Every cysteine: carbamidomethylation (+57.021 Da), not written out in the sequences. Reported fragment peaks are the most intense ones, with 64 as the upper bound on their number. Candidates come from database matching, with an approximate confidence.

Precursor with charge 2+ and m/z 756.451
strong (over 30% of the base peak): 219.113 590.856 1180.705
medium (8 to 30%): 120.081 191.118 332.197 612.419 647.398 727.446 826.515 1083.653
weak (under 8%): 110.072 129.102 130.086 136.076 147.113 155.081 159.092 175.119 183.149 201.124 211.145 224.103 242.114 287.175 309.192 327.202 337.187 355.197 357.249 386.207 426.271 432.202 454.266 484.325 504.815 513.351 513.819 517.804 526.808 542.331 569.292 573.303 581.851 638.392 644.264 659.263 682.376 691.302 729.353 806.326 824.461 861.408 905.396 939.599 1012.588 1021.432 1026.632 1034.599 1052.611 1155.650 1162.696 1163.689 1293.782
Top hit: AFLPGSLVDVRPIK
ID confidence: 99%
Not ruled out: none
PTMs: none
Formula: C71H118N18O18
Theoretical neutral mass: 1510.8871 Da
Bonds covered: 11 of 13
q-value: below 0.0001
Protein's organism: Cupriavidus necator
Neutral mass: 1510.887 Da
Order taken from the database: A1-F2, P12-I13
Fragment assignments: 590.86 -> y11++, 1180.71 -> y11, 219.11 -> b2, 612.42 -> y5, 191.12 -> a2, 647.40 -> y12++, 727.45 -> y6, 826.52 -> y7, 1083.65 -> y10, 120.08 -> imm(F), 332.20 -> b3, 242.11 -> internal PGS, 569.29 -> internal PGSLVD, 581.85 -> y11-H2O++, 355.20 -> internal LPGS, 939.60 -> y8, 1026.63 -> y9, 513.35 -> y4, 155.08 -> internal PG, 147.11 -> y1, 454.27 -> internal PGSLV, 357.25 -> y3, 129.10 -> y1-H2O, 513.82 -> y9++, 542.33 -> y10++, 224.10 -> internal PGS-H2O, 1293.78 -> y12, 1163.69 -> y11-H2O iso1, 130.09 -> y1-NH3, 183.15 -> internal LP-CO, 211.15 -> internal LP, 201.12 -> internal SL, 1162.70 -> y11-H2O, 638.39 -> y12-H2O++, 504.82 -> y9-H2O++, 1155.65 -> b11, 573.30 -> b6

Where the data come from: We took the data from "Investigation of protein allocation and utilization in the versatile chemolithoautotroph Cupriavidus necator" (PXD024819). Taxonomy: Cupriavidus necator H16. The study asks how the chemolithoautotroph Cupriavidus necator H16 allocates its proteome across growth conditions. Cells were grown in chemostats limited by fructose, formate, succinate or ammonium, with the dilution (growth) rate raised stepwise from 0.05 to 0.25 per hour. Steady-state proteomes were quantified label-free and used to constrain a resource balance analysis model. Sample details: strain: H16 (DSM 428); genome: GCA_000009285.2; material: whole cells; setting: chemostat steady state; medium: minimal medium, ammonium limitation (fructose carbon source); dilution rate: 0.20 per hour. Digestion of the proteins employed trypsin. The measurements used Q Exactive HF as the mass spectrometer and HCD for fragmentation.